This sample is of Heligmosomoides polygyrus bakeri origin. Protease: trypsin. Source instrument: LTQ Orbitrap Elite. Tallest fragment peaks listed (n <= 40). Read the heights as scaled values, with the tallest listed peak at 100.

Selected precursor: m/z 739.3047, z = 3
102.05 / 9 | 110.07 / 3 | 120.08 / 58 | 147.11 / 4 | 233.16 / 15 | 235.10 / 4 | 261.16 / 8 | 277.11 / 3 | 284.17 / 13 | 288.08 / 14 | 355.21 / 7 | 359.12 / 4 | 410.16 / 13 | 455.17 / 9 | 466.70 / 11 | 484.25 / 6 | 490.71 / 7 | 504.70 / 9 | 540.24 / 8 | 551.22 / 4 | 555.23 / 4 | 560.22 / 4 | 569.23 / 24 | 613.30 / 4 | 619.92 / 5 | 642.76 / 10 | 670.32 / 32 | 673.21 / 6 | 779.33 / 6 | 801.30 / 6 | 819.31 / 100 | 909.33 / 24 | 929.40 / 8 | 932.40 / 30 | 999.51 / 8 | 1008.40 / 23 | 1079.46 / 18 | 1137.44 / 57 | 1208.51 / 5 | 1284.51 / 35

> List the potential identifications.
DGDAPHNSDVEFIC[+45.9877]GEEAHK
Certainty: confident, 99%

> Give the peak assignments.
* 284.17 = y2
* 355.21 = y3
* 484.25 = y4
* 613.30 = y5
* 670.32 = y6
* 819.31 = y7
* 410.16 = y7++
* 932.40 = y8
* 466.70 = y8++
* 1079.46 = y9
* 540.24 = y9++
* 1208.51 = y10
* 929.40 = y16++
* 288.08 = b3
* 359.12 = b4
* 909.33 = b9
* 455.17 = b9++
* 1008.40 = b10
* 504.70 = b10++
* 1137.44 = b11
* 569.23 = b11++
* 1284.51 = b12
* 642.76 = b12++
* 801.30 = y7-H2O
* 560.22 = b11-H2O++
* 233.16 = internal FI-CO
* 261.16 = internal FI
* 551.22 = internal PHNSD
* 102.05 = imm. E
* 110.07 = imm. H
* 120.08 = imm. F

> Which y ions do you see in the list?
y2, y3, y4, y5, y6, y7, y8, y9, y10 and y16.